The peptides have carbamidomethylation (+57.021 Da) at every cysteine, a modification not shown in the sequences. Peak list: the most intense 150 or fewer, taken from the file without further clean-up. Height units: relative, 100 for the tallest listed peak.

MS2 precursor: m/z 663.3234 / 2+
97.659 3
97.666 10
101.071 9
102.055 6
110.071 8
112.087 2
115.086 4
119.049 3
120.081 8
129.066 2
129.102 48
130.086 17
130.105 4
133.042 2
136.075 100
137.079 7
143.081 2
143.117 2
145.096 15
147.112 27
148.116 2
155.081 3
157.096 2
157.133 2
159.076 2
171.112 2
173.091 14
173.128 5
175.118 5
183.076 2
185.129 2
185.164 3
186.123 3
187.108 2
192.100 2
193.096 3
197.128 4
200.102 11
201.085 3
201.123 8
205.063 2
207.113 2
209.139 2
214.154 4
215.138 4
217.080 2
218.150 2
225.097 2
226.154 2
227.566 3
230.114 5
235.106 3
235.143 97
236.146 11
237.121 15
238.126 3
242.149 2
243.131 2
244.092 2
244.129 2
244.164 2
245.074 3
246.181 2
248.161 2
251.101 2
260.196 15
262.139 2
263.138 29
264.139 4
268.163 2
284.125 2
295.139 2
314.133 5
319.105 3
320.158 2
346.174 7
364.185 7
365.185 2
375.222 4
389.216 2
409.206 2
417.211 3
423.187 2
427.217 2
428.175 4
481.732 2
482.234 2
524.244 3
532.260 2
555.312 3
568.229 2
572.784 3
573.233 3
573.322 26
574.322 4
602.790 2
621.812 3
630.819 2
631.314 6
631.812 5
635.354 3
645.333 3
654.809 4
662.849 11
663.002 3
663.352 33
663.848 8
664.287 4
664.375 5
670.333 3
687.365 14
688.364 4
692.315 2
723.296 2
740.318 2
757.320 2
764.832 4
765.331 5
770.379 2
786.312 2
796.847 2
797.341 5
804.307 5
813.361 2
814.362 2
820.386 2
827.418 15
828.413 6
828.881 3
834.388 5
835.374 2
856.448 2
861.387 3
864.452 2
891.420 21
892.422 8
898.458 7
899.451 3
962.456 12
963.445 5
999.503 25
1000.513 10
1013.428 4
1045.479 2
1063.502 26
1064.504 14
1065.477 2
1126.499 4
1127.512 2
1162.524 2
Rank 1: YVTAGM[+15.9949]NPTDLK, confident, 99%
Mods: oxidation on M6
Chemical formula: C57H92N14O20S
Explained intensity: 65%
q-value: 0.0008
Observed mass: 1324.632 Da
Residues whose order the peaks leave open: Y1-V2, G5-M6, P8-T9
Interpreted peaks: 101.071 -> internal-AG-CO | 129.066 -> internal-AG | 129.102 -> y(1)-H2O | 130.086 -> y(1)-NH3 | 130.105 -> y(1)-H2O M+1 | 136.075 -> imm Y | 137.079 -> imm Y M+1 | 145.096 -> internal-TA-CO | 147.112 -> y(1) | 148.116 -> y(1) M+1 | 155.081 -> internal-TA-H2O | 173.091 -> internal-TA | 173.128 -> internal-VT-CO | 201.123 -> internal-VT | 205.063 -> internal-GM[+15.9949] | 217.080 -> internal-TD | 230.114 -> internal-TAG | 235.143 -> a(2) | 236.146 -> a(2) M+1 | 260.196 -> y(2) | 263.138 -> b(2) | 264.139 -> b(2) M+1 | 314.133 -> internal-PTD | 319.105 -> internal-GM[+15.9949]N | 346.174 -> b(3)-H2O | 364.185 -> b(3) | 365.185 -> b(3) M+1 | 375.222 -> y(3) | 417.211 -> b(4)-H2O | 427.217 -> internal-PTDL | 428.175 -> internal-NPTD | 481.732 -> y(9)++ | 482.234 -> y(9)++ M+1 | 532.260 -> y(10)++ | 555.312 -> y(5)-H2O | 572.784 -> y(11)-H2O++ | 573.322 -> y(5) | 574.322 -> y(5) M+1 | 654.809 -> parent-NH3++ | 670.333 -> y(6)-NH3 | 687.365 -> y(6) | 688.364 -> y(6) M+1 | 827.418 -> y(8)-CH4SO | 891.420 -> y(8) | 892.422 -> y(8) M+1 | 898.458 -> y(9)-CH4SO | 962.456 -> y(9) | 999.503 -> y(10)-CH4SO | 1000.513 -> y(10)-CH4SO M+1 | 1063.502 -> y(10) | 1064.504 -> y(10) M+1

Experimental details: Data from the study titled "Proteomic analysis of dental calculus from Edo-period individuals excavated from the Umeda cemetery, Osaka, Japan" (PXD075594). Palaeoproteomic analysis of dental calculus from premodern commoners buried in an urban cemetery, used to identify dietary proteins and assess the accessibility of food items. Calculus from each individual was extracted separately, and EDTA and pellet fractions were analysed by LC-MS/MS alongside bone collagen stable isotope analysis. The digestion used trypsin. Fragment spectra were generated by HCD and measured on Q Exactive Plus.